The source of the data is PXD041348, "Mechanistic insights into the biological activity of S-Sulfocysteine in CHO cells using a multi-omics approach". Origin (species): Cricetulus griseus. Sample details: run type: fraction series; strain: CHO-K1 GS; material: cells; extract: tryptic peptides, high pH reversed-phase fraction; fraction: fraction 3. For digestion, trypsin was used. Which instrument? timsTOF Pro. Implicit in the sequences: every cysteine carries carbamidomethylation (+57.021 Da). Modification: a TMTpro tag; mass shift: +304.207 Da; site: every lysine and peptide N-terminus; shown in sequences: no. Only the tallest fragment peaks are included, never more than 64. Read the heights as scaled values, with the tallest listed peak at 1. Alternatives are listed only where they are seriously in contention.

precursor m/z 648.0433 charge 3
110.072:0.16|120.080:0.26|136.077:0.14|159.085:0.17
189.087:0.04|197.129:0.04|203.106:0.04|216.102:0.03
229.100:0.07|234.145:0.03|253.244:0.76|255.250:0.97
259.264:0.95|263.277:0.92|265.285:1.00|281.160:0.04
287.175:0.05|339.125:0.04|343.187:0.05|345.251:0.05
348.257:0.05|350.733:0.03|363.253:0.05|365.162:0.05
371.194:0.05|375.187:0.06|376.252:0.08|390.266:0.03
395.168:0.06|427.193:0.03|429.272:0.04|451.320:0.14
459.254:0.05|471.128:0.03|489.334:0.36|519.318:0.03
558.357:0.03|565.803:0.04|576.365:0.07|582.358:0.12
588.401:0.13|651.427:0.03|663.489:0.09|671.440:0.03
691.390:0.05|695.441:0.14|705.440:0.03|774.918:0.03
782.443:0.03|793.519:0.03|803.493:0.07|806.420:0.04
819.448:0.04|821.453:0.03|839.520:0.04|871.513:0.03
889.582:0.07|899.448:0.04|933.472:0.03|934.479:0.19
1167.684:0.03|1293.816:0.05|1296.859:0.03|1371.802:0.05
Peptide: ALSQDDLTVLMK
Posterior probability: 90%
Alternatives: -
Elemental formula: C73[13C]14H150N16[15N]4O26S; Mass error: -1.1 ppm; Matched intensity: 14%; Cleavages seen: 8 of 11; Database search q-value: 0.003
Peaks accounted for:
ion	m/z
y1	451.32
y2	582.36
y3	695.44
b1	376.25
b2	489.33
b3	576.37
b5	819.45
b6	934.48
b3-H2O	558.36
a1	348.26